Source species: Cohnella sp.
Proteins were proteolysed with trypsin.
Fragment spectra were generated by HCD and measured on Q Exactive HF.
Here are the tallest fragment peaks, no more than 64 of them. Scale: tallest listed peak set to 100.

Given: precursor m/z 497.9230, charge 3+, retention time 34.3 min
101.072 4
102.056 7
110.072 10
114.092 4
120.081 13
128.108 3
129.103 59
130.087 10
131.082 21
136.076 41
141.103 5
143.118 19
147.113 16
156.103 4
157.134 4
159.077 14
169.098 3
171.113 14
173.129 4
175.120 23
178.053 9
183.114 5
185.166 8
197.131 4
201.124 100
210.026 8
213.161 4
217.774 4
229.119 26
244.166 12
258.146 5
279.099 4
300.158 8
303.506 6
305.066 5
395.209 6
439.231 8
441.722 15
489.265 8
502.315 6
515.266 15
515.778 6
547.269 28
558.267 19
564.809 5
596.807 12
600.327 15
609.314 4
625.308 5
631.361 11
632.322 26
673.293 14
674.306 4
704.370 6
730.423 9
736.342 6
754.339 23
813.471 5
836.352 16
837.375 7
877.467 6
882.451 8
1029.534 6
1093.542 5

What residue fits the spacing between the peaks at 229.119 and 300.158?
Peak-to-peak difference 71.039; matches alanine (A), residue mass 71.037.

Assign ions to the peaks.
101.072 -> imm(Q), 102.056 -> imm(E), 175.120 -> y1, 201.124 -> a2, 229.119 -> b2, 258.146 -> int. AVS, 300.158 -> b3, 439.231 -> y7^2+, 502.315 -> y4, 547.269 -> y9^2+, 564.809 -> y10-CH4SO^2+, 596.807 -> y10^2+, 600.327 -> y11-CH4SO^2+, 631.361 -> y5, 632.322 -> y11^2+, 730.423 -> y6, 877.467 -> y7, 1029.534 -> y9-CH4SO, 1093.542 -> y9

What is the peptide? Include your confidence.
DIAVSEM(+15.99)VEQAKR
Match probability: 0.99

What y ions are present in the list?
y1, y4, y5, y6, y7, y9, y10 and y11.